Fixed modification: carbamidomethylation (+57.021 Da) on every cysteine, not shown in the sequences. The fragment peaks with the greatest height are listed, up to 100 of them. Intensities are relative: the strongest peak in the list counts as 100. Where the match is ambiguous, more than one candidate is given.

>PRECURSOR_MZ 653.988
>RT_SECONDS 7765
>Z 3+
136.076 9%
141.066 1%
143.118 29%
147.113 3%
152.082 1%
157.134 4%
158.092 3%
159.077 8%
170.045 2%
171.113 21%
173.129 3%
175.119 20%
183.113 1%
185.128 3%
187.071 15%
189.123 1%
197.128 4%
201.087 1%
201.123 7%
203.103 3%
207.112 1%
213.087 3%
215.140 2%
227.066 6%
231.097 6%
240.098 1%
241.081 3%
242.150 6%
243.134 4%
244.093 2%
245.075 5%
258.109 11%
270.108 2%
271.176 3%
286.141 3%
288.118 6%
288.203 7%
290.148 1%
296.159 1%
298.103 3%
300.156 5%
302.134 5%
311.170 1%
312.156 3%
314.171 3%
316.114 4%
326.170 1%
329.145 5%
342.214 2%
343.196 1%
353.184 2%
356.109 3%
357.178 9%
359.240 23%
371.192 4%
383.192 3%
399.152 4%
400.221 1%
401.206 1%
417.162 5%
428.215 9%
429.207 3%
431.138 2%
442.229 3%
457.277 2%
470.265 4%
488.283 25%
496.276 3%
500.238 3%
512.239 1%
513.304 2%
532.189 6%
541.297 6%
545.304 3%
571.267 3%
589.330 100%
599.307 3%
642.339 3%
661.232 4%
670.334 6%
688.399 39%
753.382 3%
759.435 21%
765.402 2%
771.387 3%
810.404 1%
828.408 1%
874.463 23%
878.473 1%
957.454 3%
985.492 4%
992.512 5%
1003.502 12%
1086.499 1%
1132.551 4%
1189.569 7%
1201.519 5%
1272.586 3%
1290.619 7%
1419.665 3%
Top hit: AVADALETGEEDAVTEALR 0.99
Modified residues: none | Formula: C81H134N22O34 | Share of listed intensity explained: 84% | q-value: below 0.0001 | Protein: Chaperone Ric-8A (Ric8a, Q3TIR3) | Taxon: Mus musculus | Neutral mass: 1958.942 Da
Labelled peaks: 175.119 is y1 | 288.203 is y2 | 359.240 is y3 | 488.283 is y4 | 589.330 is y5 | 688.399 is y6 | 759.435 is y7 | 874.463 is y8 | 1003.502 is y9 | 1132.551 is y10 | 1189.569 is y11 | 1290.619 is y12 | 1419.665 is y13 | 171.113 is b2 | 242.150 is b3 | 357.178 is b4 | 428.215 is b5 | 541.297 is b6 | 670.334 is b7 | 771.387 is b8 | 828.408 is b9 | 957.454 is b10 | 1086.499 is b11 | 1201.519 is b12 | 158.092 is y1-NH3 | 271.176 is y2-NH3 | 342.214 is y3-NH3 | 985.492 is y9-H2O | 753.382 is b8-H2O | 810.404 is b9-H2O | 143.118 is a2 | 400.221 is a5 | 513.304 is a6 | 141.066 is TG-H2O internal | 157.134 is AL-CO internal | 159.077 is TG internal | 173.129 is VT-CO internal | 183.113 is VT-H2O internal | 185.128 is AL internal | 187.071 is AD internal | 201.087 is EA internal | 201.123 is VT internal | 203.103 is ET-CO internal | 213.087 is ET-H2O internal | 215.140 is LE-CO internal | 227.066 is ED-H2O internal | 231.097 is ET internal | 243.134 is LE internal | 245.075 is ED internal | 258.109 is ADA internal | 270.108 is ETG-H2O internal | 286.141 is VAD internal | 288.118 is ETG internal | 296.159 is ALE-H2O internal | 298.103 is GEE-H2O internal | 300.156 is DAL internal | 302.134 is TEA internal | 314.171 is ALE internal | 316.114 is GEE internal | 371.192 is ADAL internal | 401.206 is LETG internal | 417.162 is ETGE internal | 431.138 is GEED internal

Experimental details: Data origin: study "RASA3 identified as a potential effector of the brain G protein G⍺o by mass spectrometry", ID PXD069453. Source species: Mus musculus. Sample conditions: material: whole brain lysate immunoprecipitate; treatment: anti-Gαo IP, GDP; dose: 100 µM nucleotide; extract: gel plug in-gel tryptic digest. Protein digestion was performed with trypsin. Which instrument? Q Exactive Plus.